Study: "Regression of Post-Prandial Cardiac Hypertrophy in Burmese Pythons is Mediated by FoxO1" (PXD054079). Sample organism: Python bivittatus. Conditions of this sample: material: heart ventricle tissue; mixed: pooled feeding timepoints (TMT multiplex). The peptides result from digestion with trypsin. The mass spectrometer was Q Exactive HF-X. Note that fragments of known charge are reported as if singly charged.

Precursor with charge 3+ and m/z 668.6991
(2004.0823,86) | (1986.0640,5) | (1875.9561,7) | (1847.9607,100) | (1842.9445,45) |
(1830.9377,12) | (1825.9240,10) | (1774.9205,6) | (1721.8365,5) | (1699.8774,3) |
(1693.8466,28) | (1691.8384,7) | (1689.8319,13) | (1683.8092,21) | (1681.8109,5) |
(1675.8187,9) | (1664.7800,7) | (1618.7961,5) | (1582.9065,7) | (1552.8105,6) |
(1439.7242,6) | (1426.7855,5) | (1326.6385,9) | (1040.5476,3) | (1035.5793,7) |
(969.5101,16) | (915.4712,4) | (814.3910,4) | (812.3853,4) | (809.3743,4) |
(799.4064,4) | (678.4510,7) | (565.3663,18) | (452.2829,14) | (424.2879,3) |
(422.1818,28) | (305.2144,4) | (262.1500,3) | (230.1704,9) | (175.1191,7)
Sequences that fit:
1) [+304.2071]-FLLNQDK[+304.2071]DC[+57.0215]SR (firm)
Error: -0.0 ppm
Intensity explained: 40%
Backbone bonds with an ion: 7 of 10
Measured neutral mass: 2003.075 Da
Fragment annotation: precursor at 2004.08; y3 at 422.18; b2 at 565.37; y5 at 969.51; b1 at 452.28; y8 at 1326.64; b3 at 678.45; y1 at 175.12; b8 at 1582.91; b6 at 1035.58; y9 at 1439.72; y10 at 1552.81; intact tag at 305.21; y2 at 262.15; a1 at 424.29